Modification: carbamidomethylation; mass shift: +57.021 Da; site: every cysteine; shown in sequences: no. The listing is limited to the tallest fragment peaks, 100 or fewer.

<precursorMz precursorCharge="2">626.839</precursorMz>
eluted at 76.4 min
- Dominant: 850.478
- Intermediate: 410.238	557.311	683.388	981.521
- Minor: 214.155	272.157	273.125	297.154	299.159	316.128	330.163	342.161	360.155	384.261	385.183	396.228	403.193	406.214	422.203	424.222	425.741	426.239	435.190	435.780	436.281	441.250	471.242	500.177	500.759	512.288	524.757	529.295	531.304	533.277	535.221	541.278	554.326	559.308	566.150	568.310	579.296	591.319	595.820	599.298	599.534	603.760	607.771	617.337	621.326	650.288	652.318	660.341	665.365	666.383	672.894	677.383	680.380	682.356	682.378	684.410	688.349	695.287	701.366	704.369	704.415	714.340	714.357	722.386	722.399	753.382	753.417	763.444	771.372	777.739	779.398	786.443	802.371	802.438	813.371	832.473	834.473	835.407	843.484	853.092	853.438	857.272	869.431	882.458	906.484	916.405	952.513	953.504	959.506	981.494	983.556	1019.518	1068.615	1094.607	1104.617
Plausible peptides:
#1 SALMPAQLFFK [confident]
PTMs: none; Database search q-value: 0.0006; Neutral mass: 1251.663 Da; Order taken from the database: S1-A2, A6-Q7, F10-K11
What each peak is:
272.157 → b3
297.154 → PAQ internal
385.183 → b4-H2O
410.238 → PAQL internal
424.222 → y3-NH3
425.741 → y7^2+
441.250 → y3
554.326 → y4
665.365 → y5-NH3
704.369 → PAQLFF internal
753.417 → y6
850.478 → y7
959.506 → b9
981.521 → y8
1094.607 → y9

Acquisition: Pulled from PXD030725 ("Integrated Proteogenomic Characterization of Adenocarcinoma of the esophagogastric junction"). The sample is from Homo sapiens. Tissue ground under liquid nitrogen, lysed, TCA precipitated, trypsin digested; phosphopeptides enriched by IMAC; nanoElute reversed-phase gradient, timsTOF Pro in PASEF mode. Cleavage enzyme: trypsin.